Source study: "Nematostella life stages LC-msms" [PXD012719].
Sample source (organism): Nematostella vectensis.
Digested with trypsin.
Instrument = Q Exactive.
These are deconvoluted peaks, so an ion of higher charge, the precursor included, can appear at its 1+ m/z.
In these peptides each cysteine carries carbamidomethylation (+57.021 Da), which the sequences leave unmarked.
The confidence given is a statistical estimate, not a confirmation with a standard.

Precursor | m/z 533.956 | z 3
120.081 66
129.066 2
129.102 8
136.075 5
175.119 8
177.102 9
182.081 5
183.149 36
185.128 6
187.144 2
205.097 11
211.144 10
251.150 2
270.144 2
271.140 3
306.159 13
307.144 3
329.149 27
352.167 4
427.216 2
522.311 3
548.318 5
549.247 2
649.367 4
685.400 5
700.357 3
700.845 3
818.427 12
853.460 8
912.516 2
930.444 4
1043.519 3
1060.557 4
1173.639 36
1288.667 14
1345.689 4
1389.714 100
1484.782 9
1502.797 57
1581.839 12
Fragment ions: 175.119 [y1+ +R], 306.159 [y2+ +M], 549.247 [y4+ +NE], 818.427 [y6+ +LR], 1060.557 [y8+ +LE], 1173.639 [y9+ +I], 1288.667 [y10+ +D], 1389.714 [y11+ +T], 1502.797 [y12+ +L], 211.144 [b2+ +PL], 427.216 [b4+ +TD], 930.444 [y7-NH3+], 1484.782 [y12-H2O+], 183.149 [a2+]
Match: PLTDILELRNEMR
Confidence: near certain
Chemical formula: C68H118N20O22S | Monoisotopic mass: 1598.8450 Da | Bond coverage: 9 of 12 | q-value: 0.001 | Observed mass: 1598.846 Da | Stretches of unproven order: L6-E7, L8-R9, N10-E11